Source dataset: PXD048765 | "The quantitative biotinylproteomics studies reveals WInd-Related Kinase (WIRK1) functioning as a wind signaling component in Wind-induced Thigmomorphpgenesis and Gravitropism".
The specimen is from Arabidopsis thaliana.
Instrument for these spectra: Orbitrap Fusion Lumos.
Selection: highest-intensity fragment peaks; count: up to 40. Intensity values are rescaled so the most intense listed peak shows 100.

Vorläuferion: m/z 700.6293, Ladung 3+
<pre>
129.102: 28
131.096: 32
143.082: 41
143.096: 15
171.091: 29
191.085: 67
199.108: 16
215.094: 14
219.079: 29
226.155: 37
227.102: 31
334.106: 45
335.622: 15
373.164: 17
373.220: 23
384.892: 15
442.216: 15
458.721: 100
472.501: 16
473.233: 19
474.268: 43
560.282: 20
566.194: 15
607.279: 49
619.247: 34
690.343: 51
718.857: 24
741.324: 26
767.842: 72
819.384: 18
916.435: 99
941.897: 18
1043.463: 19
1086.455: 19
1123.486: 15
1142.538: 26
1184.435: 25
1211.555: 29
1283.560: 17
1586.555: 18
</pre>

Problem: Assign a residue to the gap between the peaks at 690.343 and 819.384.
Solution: With a residue mass of 129.043, glutamate (E) matches the gap of 129.041.

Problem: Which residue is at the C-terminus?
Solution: The residue is arginine (R).

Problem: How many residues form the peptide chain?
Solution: Its length is 18 residues.

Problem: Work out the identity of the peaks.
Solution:
191.085  a2
199.108  int. TP
219.079  b2
226.155  int. PK
227.102  int. PE
334.106  b3
373.220  y3
458.721  y8 2+
474.268  y4
566.194  b5
619.247  int. PKS[Phospho]PE
690.343  y6
718.857  y13-H3PO4 2+
767.842  y13 2+
819.384  y7
916.435  y8
1086.455  b10-H3PO4
1142.538  y10
1184.435  b10
1211.555  y11-H3PO4

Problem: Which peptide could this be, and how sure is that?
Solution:
  SMDMTPKS[Phospho]PEPESETPTR (very high)

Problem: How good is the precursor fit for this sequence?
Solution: The calculated m/z equals 700.6269; accordingly, the error equals +3.4 ppm.

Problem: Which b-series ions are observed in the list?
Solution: b2, b3, b5 and b10.

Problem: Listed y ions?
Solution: y3, y4, y6, y7, y8, y10 and y13.

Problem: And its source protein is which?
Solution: Zinc-finger homeodomain protein 9 (ZHD9, Q9LHF0), residues 6 to 23.